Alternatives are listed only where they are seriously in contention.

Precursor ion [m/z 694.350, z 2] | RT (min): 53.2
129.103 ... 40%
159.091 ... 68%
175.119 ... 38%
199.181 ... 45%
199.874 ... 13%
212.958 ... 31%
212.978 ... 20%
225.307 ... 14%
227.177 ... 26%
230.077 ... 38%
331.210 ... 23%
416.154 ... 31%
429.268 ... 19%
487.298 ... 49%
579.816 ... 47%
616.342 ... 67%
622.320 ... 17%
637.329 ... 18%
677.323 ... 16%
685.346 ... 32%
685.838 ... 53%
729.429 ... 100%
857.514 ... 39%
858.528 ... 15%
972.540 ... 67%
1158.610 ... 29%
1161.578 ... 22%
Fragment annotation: 175.119 [y1 +R] | 331.210 [y3 +GV] | 487.298 [y5 +GV] | 616.342 [y6 +E] | 729.429 [y7 +L] | 857.514 [y8 +K] | 429.268 [y8^2+] | 972.540 [y9 +D] | 1158.610 [y10 +W] | 579.816 [y10^2+] | 637.329 [y11^2+ +D] | 230.077 [b2 +ND] | 416.154 [b3 +W] | 685.346 [precursor-H2O^2+] | 685.838 [precursor-NH3^2+] | 159.091 [imm. W]
Top hit: NDWDKLEGVGVR [very strong, 99%]
Protein: Podocalyxin (PODXL, F1MLI8); Neutral mass: 1386.685 Da; Order not fixed by the main ion series: G8-V9, G10-V11

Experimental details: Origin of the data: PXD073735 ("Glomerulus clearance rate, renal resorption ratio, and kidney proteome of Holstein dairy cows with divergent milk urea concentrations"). Material from Bos taurus was analysed. Experimental condition: strain: German Holstein; material: kidney cortex and medulla; medium: total mixed ration, 15% crude protein. The digest was prepared with trypsin. MS instrument: Q Exactive HF.